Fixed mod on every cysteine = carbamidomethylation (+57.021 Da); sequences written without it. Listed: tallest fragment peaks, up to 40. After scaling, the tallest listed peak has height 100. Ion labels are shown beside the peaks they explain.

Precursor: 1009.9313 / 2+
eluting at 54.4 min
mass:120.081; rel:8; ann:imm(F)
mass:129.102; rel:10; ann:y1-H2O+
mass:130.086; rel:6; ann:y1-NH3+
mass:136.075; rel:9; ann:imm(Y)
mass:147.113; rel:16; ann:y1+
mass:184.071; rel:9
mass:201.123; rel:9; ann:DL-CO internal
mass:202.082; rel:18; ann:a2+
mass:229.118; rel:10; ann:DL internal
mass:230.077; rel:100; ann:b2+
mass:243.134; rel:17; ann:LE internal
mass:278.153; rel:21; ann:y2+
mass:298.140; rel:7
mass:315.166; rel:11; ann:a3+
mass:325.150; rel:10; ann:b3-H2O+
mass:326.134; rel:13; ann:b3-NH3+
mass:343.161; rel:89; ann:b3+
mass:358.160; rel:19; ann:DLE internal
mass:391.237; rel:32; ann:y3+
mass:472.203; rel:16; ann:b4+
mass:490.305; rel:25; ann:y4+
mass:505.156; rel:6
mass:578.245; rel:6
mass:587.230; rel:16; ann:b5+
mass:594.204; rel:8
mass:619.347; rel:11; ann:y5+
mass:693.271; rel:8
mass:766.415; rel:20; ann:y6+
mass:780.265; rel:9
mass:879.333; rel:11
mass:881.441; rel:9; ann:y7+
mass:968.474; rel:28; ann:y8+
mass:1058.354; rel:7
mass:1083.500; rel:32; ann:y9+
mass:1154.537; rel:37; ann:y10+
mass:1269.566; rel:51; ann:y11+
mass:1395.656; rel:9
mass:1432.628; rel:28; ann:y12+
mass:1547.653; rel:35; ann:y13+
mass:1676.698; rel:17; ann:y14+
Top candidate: NDLEDYDADSDFEVLMK (prob. 99%)
Chemical formula: C86H127N19O35S; Calculated mass: 2017.8463 Da; Precursor error: +0.9 ppm; Protein match: Ryanodine receptor 2 (RYR2, Q92736); Residues: 1332-1348; Observed mass: 2017.848 Da

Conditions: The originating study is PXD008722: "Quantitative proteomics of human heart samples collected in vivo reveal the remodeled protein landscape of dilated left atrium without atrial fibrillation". Origin (species): Homo sapiens. Protease used: trypsin. Note that the data were acquired on Q Exactive with HCD fragmentation.